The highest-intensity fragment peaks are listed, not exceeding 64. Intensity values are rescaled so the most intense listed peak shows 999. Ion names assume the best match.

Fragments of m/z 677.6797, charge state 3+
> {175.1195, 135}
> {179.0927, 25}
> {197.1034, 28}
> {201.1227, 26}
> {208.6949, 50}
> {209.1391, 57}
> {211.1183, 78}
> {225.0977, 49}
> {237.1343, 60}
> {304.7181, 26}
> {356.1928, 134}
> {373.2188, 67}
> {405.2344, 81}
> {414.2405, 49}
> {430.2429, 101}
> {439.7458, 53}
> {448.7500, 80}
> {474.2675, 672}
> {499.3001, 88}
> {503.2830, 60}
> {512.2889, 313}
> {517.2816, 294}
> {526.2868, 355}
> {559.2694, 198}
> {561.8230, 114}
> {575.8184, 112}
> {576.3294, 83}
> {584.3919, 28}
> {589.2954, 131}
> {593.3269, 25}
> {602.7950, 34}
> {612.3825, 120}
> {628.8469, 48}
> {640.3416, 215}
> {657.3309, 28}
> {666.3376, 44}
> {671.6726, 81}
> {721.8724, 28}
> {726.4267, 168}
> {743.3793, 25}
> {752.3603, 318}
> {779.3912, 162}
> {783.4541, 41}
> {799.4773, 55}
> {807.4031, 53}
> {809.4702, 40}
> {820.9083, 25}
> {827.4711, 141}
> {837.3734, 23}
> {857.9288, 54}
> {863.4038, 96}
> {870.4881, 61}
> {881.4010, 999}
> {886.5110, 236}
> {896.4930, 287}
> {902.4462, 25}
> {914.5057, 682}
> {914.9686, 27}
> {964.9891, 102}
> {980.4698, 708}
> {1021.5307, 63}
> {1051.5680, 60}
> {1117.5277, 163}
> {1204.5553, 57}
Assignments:
881.4010 → y_7
980.4698 → y_8
914.5057 → b_9
474.2675 → y_4
526.2868 → b_10^2
752.3603 → y_6
517.2816 → b_10-18^2
896.4930 → b_9-18
886.5110 → a_9
640.3416 → b_12^2
559.2694 → y_9^2
726.4267 → b_7
1117.5277 → y_9
779.3912 → b_14^2
827.4711 → b_8
175.1195 → y_1
356.1928 → y_3-17
589.2954 → y_5
612.3825 → b_6
575.8184 → b_11^2
499.3001 → b_5
671.6726 → precursor-18^3
405.2344 → b_8-18^2
448.7500 → b_9-18^2
211.1183 → b_2-17
373.2188 → y_3
237.1343 → internal-HV
1051.5680 → b_10
209.1391 → internal-HV-28
1204.5553 → y_10
799.4773 → a_8
225.0977 → internal-SH
414.2405 → b_8^2
809.4702 → b_8-18
584.3919 → a_6
721.8724 → b_13^2
197.1034 → internal-SH-28
902.4462 → y_16^2
820.9083 → b_15-18^2
Sequence: ARGITINTSHVEYDTPTR
Confidence: 99%
Molecular formula: C86H139N27O30 | Error: -0.4 ppm | Share of listed intensity explained: 82% | Precursor neutral mass: 2030.017 Da | Stretches of unproven order: A1-R2, G3-T5, P16-T17

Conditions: The protein sample was treated with trypsin for digestion. The fragmentation method was HCD, and the measurements were made on Q Exactive.